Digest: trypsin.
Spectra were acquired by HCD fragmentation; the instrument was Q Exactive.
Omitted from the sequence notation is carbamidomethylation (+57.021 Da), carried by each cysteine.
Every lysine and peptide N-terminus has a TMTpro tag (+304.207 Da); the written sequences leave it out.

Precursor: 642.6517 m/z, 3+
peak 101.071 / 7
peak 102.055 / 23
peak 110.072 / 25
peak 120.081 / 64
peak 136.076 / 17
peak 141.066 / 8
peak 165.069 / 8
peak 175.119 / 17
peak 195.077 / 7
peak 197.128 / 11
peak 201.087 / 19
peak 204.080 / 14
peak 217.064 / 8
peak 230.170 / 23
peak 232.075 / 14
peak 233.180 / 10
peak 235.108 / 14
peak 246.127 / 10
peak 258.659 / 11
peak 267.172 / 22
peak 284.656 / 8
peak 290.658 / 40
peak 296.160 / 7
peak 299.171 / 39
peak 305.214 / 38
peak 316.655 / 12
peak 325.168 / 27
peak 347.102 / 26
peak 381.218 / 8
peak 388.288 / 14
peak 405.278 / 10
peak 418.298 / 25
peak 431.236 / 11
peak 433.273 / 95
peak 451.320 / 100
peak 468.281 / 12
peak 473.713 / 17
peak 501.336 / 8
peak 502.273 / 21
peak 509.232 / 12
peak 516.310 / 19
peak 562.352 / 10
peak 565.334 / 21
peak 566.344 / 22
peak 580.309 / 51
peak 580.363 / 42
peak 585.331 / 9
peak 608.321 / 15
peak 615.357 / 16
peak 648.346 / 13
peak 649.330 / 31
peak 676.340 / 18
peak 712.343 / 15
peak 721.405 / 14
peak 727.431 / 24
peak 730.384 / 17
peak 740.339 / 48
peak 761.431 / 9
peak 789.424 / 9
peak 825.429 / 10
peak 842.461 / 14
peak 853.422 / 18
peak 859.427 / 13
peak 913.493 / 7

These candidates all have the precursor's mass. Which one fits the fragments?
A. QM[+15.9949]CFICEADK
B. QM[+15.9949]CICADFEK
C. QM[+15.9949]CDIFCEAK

Candidate B, QM[+15.9949]CICADFEK. Matching the b and y ions to the spectrum gives 5 for A, 9 for B and 4 for C.

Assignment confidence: 0.99
Peak annotations: 101.071 (imm Q), 102.055 (imm E), 120.081 (imm F), 305.214 (intact tag), 347.102 (int. CAD), 405.278 (a1), 433.273 (b1), 451.320 (y1), 516.310 (b2-CH4SO), 562.352 (y2-H2O), 580.309 (b2), 580.363 (y2), 676.340 (b3-CH4SO), 712.343 (a3), 727.431 (y3), 740.339 (b3), 789.424 (b4-CH4SO), 825.429 (y4-NH3), 842.461 (y4), 853.422 (b4), 913.493 (y5)